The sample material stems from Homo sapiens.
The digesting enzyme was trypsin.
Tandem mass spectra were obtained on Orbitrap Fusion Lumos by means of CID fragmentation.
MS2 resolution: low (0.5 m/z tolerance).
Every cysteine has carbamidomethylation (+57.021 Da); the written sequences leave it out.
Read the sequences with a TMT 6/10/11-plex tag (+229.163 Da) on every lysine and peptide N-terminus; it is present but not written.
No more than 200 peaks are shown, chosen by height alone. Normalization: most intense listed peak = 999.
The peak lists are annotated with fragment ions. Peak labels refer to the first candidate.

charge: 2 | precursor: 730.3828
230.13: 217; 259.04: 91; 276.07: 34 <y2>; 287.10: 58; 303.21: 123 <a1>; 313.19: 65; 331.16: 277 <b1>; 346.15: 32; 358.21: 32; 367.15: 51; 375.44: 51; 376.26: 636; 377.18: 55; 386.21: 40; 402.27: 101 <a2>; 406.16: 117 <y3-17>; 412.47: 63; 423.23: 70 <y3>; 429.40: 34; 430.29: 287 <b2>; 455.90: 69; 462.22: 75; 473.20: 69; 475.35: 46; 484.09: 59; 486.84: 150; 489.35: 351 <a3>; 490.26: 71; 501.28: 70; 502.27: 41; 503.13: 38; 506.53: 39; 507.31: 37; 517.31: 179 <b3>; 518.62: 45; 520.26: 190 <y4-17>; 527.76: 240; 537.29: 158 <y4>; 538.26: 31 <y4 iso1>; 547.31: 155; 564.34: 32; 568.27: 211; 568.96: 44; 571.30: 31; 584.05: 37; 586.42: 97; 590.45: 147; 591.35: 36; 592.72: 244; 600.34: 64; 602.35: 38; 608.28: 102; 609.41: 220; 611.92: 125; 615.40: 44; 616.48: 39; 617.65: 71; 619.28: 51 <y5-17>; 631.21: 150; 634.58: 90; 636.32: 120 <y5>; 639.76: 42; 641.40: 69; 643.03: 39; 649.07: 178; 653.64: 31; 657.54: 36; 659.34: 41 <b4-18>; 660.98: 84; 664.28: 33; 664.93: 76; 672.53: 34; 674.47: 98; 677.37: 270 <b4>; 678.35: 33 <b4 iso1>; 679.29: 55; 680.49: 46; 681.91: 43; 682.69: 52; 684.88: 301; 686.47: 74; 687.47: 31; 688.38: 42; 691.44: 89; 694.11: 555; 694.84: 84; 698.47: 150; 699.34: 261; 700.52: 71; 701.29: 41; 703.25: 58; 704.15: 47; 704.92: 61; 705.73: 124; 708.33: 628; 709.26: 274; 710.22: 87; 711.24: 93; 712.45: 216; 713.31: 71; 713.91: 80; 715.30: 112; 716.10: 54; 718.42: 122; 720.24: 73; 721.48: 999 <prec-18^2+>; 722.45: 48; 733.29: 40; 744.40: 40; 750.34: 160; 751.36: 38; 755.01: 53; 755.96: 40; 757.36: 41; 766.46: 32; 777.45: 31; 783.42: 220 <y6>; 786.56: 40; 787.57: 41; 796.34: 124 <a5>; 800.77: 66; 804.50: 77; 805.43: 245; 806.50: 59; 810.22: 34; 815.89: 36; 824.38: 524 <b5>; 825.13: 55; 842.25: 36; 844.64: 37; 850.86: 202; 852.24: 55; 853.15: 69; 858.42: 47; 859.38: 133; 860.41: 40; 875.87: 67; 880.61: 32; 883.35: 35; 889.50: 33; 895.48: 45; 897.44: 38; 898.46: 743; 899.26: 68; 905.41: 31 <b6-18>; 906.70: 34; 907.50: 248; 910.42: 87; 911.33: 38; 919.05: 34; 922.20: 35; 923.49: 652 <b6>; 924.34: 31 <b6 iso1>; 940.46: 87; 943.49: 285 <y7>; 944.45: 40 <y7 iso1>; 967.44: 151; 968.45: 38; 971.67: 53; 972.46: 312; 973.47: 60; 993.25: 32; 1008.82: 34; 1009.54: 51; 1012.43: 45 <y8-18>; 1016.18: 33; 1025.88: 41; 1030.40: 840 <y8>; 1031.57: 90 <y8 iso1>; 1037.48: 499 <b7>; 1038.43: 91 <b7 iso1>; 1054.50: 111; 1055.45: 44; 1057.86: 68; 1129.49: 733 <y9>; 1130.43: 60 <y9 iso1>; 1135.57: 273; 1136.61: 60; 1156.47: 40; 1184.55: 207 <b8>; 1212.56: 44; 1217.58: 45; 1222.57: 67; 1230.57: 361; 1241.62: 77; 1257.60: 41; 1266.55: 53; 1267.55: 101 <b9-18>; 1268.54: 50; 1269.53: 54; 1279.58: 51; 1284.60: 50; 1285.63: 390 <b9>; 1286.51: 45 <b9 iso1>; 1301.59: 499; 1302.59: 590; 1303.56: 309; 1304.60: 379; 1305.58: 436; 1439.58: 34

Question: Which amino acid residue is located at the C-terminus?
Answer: Arginine [R].

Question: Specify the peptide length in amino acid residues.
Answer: The peptide has 10 residues.

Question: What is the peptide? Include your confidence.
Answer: TVSCFVNFTR (confident)

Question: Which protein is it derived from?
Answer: HAUS augmin-like complex subunit 2 (HAUS2, Q9NVX0), residues 40 to 49.